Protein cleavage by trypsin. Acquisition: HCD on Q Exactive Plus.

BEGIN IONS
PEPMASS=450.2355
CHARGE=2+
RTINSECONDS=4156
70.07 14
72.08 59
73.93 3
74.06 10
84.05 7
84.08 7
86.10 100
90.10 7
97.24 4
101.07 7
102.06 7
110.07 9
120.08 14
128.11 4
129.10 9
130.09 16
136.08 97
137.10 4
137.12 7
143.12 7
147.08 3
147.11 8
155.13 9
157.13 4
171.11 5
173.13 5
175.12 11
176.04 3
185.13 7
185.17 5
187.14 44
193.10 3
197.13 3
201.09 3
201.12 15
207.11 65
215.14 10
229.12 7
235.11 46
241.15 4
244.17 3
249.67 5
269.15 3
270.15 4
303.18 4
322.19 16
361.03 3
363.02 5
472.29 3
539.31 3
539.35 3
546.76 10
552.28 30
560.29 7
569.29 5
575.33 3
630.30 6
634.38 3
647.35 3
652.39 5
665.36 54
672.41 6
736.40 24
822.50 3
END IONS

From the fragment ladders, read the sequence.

A precursor at m/z 450.2355 with charge 2+ means a neutral mass of 898.456 Da.

y series, C-terminal residue first, counted from water plus a proton (19.018):
y1 175.12: +156.10 = R
y2 322.19: +147.07 = F
y4 552.28: +230.09 = a gap that fits E + T, or M + V (order open)
y5 665.36: +113.08 = L/I
y6 736.40: +71.04 = A
What remains between the final y ion and the whole peptide (MH+)? 163.06 = Y

Together the steps give YAL<gap 230.09>FR, with each open stretch written as its mass. Mass does not tell L from I, so L stands for either.

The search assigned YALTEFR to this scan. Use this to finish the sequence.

TE accounts for the 230.09 gap (calc. 230.090).
The peptide's calculated mass is 898.455 Da.

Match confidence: probable
Peak assignments: 74.06 (T immonium), 84.05 (E-H2O immonium), 86.10 (L/I immonium), 102.06 (E immonium), 120.08 (F immonium), 136.08 (Y immonium), 157.13 (internal AL-CO), 175.12 (y1), 185.13 (internal AL), 187.14 (internal LT-CO), 197.13 (internal LT-H2O), 207.11 (a2), 215.14 (internal LT), 235.11 (b2), 322.19 (y2), 552.28 (y4), 647.35 (y5-H2O), 665.36 (y5), 736.40 (y6)